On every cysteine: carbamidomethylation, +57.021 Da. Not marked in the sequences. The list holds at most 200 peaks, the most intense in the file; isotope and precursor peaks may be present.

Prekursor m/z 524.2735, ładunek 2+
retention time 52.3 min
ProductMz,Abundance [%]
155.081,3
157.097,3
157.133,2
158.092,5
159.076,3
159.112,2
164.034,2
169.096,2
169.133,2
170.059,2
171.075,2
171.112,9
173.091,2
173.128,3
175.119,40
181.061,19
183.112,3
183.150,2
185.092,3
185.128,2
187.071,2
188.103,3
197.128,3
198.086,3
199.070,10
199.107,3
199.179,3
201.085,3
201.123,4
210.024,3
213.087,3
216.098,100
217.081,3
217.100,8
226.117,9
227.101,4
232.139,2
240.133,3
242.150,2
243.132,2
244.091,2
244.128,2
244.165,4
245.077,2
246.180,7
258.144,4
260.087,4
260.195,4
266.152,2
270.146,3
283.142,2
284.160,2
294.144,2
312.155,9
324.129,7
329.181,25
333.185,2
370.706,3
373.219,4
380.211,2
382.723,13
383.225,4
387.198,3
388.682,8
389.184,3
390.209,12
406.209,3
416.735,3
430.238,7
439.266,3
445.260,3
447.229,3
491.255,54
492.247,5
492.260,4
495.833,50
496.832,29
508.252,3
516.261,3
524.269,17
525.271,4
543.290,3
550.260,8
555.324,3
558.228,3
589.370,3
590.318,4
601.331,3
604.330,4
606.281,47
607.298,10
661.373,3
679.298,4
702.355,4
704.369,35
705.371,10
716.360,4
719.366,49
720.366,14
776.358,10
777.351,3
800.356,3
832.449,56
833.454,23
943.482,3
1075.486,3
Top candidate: SQLLDTGTGR
Confidence in the match: 99%
Chemical formula: C42H74N14O17 | Calculated mass: 1046.5356 Da | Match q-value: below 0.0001 | Source protein: Metallo-beta-lactamase domain-containing protein (SPO2743, Q5LPV6) | Order not fixed by the main ion series: S1-Q2
Ions assigned:
216.098: b2+
832.449: y8+
491.255: y5+
719.366: y7+
606.281: y6+
175.119: y1+
329.181: b3+
833.454: y8+ iso1
720.366: y7+ iso1
390.209: y4+
199.070: b2-NH3+
312.155: b3-NH3+
217.100: b2+ iso1
158.092: y1-NH3+
492.260: y5+ iso1
198.086: b2-H2O+
159.076: TG internal
943.482: y9-NH3+
217.081: DT internal
188.103: a2+
333.185: y3+
232.139: y2+
242.150: QL internal

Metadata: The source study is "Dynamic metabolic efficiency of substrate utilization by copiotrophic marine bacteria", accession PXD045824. Species listed for the study: Alteromonas macleodii and Ruegeria pomeroyi DSS-3. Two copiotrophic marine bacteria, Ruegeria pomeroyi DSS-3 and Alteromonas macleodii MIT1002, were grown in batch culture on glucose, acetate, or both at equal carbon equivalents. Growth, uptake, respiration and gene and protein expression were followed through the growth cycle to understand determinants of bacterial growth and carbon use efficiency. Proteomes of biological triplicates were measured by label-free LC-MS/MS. Sample conditions: strain: DSS-3; material: cells; medium: acetate. Enzymatic digestion was performed using trypsin. Spectrometer: Orbitrap Fusion.